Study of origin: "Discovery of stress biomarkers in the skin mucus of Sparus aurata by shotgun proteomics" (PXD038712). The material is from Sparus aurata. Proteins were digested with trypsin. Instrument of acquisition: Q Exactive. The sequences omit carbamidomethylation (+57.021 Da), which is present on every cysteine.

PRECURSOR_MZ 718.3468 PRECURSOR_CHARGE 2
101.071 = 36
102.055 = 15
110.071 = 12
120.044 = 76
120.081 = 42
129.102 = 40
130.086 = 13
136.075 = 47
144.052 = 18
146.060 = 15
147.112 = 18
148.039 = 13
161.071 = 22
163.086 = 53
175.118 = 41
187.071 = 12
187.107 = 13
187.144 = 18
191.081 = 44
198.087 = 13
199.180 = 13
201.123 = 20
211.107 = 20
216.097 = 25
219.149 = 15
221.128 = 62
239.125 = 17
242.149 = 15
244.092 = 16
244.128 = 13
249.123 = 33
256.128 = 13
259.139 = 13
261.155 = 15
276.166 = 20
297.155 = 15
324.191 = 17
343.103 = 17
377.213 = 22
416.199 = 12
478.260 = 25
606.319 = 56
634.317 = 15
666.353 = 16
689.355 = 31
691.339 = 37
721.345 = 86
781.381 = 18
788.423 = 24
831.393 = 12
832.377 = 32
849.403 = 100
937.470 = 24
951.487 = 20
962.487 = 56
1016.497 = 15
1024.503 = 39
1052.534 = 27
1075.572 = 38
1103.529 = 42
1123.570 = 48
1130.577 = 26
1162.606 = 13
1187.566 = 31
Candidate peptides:
#1 TFYSGVDNTIYR - almost certain
Molecular formula: C65H94N16O21
Calculated mass: 1434.6779 Da
Precursor error: +0.8 ppm
Intensity explained: 20%
Bond coverage: 6 of 11
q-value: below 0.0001
Protein match: Complement component C7 (c7a, A0A671V8N2)
Residues: 151-162
Protein's organism: Sparus aurata
Residues the ladder does not order: T1-F2, G5-V6, N8-Y11
Fragment assignments: imm. F (120.081) | imm. Y (136.075) | y1 (175.118) | a2 (221.128) | b2 (249.123) | y5 (666.353) | y6 (781.381) | y8 (937.470) | y9 (1024.503) | y10 (1187.566)